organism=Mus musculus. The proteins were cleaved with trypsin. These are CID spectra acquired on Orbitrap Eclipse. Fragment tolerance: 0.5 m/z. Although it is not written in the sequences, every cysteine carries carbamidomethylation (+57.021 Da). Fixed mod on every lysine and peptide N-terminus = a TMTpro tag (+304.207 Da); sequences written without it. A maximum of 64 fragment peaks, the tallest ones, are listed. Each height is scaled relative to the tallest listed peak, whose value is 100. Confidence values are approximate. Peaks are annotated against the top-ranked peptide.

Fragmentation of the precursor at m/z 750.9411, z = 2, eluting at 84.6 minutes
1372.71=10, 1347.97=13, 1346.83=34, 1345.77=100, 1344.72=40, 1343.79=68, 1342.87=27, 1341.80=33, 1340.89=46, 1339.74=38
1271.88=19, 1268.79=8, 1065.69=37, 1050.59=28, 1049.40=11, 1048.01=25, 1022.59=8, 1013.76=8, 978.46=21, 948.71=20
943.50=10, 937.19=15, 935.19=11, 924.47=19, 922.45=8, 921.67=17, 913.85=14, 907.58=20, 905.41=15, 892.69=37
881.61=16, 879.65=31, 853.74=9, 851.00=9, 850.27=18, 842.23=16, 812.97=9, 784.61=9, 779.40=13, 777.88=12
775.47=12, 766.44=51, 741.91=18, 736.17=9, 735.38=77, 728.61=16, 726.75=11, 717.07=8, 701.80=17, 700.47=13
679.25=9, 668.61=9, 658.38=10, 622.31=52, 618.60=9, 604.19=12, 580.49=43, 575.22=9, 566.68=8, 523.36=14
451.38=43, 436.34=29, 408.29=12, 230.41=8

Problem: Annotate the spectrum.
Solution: y1 at 451.38 | y2 at 580.49 | y3 at 766.44 | y4 at 879.65 | y5 at 978.46 | y6 at 1065.69 | b1 at 436.34 | b2 at 523.36 | b3 at 622.31 | b4 at 735.38 | b5 at 921.67 | b6 at 1050.59 | a1 at 408.29 | precursor-H2O^2+ at 741.91

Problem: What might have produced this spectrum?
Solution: MSVIWEK, probability 99%

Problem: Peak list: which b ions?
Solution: b1, b2, b3, b4, b5 and b6.

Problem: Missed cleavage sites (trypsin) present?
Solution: Zero missed sites.